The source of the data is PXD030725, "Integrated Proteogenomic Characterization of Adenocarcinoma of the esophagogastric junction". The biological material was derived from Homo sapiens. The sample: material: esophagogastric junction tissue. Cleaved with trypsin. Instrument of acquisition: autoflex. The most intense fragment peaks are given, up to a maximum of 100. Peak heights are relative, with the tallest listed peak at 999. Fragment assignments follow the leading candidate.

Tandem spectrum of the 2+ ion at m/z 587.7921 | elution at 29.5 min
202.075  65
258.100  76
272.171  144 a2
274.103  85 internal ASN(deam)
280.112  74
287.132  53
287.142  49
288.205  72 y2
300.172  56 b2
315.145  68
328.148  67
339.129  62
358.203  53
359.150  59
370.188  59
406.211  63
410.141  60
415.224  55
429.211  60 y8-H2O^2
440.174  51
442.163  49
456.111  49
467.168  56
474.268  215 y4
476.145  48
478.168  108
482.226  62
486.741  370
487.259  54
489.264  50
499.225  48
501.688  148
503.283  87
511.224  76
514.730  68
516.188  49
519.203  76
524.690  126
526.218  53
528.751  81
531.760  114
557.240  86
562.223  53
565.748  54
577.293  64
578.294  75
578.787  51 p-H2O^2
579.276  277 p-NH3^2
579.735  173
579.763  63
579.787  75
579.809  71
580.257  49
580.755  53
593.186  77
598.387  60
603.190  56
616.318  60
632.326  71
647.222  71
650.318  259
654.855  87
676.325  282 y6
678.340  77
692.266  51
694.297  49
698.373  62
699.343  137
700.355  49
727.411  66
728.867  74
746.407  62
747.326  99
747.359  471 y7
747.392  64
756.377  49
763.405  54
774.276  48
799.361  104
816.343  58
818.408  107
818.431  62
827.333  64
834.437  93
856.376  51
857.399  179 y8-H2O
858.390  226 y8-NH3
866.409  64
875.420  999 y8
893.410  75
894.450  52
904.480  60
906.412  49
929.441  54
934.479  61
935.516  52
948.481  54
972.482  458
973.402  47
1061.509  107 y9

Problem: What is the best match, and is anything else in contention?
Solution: {"IWQASN(deam)GELR": "firm"}